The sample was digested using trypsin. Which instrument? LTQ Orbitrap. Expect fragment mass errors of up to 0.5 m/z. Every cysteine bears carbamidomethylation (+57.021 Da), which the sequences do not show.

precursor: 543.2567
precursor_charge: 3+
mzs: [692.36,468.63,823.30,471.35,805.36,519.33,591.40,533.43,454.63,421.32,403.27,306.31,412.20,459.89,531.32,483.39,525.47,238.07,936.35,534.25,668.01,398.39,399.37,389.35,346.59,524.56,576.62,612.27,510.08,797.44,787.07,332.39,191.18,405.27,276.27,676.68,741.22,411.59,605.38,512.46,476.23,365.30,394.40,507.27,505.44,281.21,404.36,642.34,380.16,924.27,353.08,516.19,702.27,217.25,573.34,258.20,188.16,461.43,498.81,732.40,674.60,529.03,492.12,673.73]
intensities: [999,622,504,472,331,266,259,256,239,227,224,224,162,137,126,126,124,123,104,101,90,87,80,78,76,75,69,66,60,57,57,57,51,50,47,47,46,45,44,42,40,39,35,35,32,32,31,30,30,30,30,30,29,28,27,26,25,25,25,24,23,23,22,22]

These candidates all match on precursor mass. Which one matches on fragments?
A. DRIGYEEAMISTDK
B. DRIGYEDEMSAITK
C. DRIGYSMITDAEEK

C fits best.

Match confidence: 99%
Ion assignments:
- y2-H2O+, 258.20
- y2+, 276.27
- y7++ or b7-H2O++, 403.27
- y3+, 405.27
- b7++, 412.20
- b8-H2O++ or y8-H2O++, 459.89
- y8++ or b8++, 468.63
- y4+, 476.23
- b9++, 519.33
- y5+, 591.40
- b5+, 605.38
- b11++, 612.27
- b12-H2O++, 668.01
- y6+ or b6+, 692.36
- y7+, 805.36
- b7+, 823.30
- y8+ or b8+, 936.35